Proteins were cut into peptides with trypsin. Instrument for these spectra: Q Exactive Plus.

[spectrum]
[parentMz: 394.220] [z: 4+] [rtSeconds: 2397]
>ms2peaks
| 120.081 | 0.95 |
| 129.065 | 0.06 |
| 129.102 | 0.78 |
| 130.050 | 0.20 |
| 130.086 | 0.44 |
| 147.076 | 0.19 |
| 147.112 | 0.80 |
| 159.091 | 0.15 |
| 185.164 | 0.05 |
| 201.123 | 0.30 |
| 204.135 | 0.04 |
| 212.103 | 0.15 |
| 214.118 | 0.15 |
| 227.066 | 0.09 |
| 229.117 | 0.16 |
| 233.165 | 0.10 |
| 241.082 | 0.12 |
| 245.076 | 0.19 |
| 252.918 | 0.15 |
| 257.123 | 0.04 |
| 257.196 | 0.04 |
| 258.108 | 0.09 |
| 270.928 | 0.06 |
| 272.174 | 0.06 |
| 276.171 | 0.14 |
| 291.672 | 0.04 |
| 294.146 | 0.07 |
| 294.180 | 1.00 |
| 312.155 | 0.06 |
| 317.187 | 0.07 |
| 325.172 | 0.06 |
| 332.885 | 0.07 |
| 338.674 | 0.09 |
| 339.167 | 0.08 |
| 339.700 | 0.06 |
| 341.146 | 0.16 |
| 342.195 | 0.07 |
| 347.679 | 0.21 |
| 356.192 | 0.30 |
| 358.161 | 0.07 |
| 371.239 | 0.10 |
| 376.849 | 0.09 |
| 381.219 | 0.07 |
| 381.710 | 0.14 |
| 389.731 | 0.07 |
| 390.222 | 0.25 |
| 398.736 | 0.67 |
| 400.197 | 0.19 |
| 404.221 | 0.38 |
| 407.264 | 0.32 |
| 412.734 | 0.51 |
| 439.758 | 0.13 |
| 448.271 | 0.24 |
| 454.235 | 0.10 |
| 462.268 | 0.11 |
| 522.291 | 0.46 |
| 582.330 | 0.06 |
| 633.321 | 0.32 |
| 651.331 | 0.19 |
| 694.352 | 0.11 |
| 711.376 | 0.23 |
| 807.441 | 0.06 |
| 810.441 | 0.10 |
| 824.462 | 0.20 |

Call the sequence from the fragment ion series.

Precursor neutral mass is 1572.851 Da (m/z 394.220, charge state 4+).

y series, reading in from the C-terminus, initial value water plus a proton (19.018):
y1 147.112: +128.094 = K
y2 294.180: +147.068 = F
y3 407.264: +113.084 = L/I
y4 522.291: +115.027 = D
y5 651.331: +129.040 = E
Beyond the last y ion, up to the whole peptide (MH+): 922.53 = residues left unassigned

b fragments, read from the N-terminus, starting with one proton (1.007):
b2 257.196: +256.189 = perhaps K + K
b3 371.239: +114.043 = N
b5 582.330: +211.091 = tentatively N + P, order unknown
b6 711.376: +129.046 = E
b7 824.462: +113.086 = L/I

Given the precursor mass, the b ion at 824.462 and the y ion at 651.331 break bonds that are 99.07 apart: V

Sequence with mass gaps: {256.189}N{211.091}ELVEDLFK. Any L could be I.

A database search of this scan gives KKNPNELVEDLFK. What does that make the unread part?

256.189: KK, 256.190 by calculation
211.091: PN, 211.096 by calculation
Total: 1572.851 Da calculated, 1572.851 Da from the precursor.

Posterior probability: 0.99
Fragment ions: imm(F) (120.081), b2++ (129.102), y1-NH3 (130.086), y1 (147.112), int VE-CO (201.123), y3++ (204.135), int NP (212.103), int ED-H2O (227.066), int VE (229.117), int ED (245.076), b2 (257.196), y2-H2O (276.171), b5++ (291.672), y2 (294.180), int PNE (341.146), b6-NH3++ (347.679), b6++ (356.192), int EDL (358.161), b3 (371.239), b7-NH3++ (404.221), y3 (407.264), b7++ (412.734), b8++ (462.268), y4 (522.291), b5 (582.330), y5-H2O (633.321), y5 (651.331), b6-NH3 (694.352), b6 (711.376), b7-NH3 (807.441), b7 (824.462)